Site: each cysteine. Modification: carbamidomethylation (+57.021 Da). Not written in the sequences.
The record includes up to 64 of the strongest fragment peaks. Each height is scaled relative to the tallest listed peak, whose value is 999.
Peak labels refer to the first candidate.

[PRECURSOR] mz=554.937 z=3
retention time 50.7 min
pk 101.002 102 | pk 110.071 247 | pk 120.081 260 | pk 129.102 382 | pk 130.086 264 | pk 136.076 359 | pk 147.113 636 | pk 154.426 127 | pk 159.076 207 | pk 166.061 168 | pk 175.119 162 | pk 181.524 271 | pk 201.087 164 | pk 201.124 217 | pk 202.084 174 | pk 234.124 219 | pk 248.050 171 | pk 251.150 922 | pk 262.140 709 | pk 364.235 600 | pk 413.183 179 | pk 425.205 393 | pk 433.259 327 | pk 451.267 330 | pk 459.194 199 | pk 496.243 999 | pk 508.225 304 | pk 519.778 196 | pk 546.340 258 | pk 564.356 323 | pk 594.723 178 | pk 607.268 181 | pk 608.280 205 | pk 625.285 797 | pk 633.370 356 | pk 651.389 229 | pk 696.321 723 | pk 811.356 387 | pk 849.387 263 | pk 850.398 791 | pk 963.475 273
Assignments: y1 +K 147.113; y2 +D 262.140; y3 +Y 425.205; y4 +A 496.243; y5 +E 625.285; y6 +A 696.321; y7 +D 811.356; b2 +LH 251.150; b3 +L 364.235; b4 +S 451.267; b5 +L 564.356; b6 +S 651.389; y1-H2O 129.102; y1-NH3 130.086; y5-H2O 607.268; b4-H2O 433.259; b5-H2O 546.340; b6-H2O 633.370; AE internal 201.087; LS internal 201.124; SN internal 202.084; immonium H 110.071; immonium Y 136.076
Top hit: LHLSLSSNDAEAYDK - 0.99
Modified residues: none | Elemental formula: C71H111N19O27 | Calculated monoisotopic mass: 1661.7897 Da | Explained intensity: 70% | Cleavages seen: 12 of 14 | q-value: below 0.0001 | Species: Toxoplasma gondii | Measured neutral mass: 1661.789 Da | Residues the ladder does not order: L1-H2, S7-N8

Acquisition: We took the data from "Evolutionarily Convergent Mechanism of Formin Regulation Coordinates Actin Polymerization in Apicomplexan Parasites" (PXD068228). The sample material stems from Toxoplasma gondii ME49. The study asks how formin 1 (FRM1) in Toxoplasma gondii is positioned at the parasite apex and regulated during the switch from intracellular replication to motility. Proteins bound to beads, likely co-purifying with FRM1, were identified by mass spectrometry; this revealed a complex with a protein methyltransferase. Conditions of this sample: strain: ME49; extract: in-gel tryptic digest. Protease: trypsin. Instrument | Orbitrap Eclipse.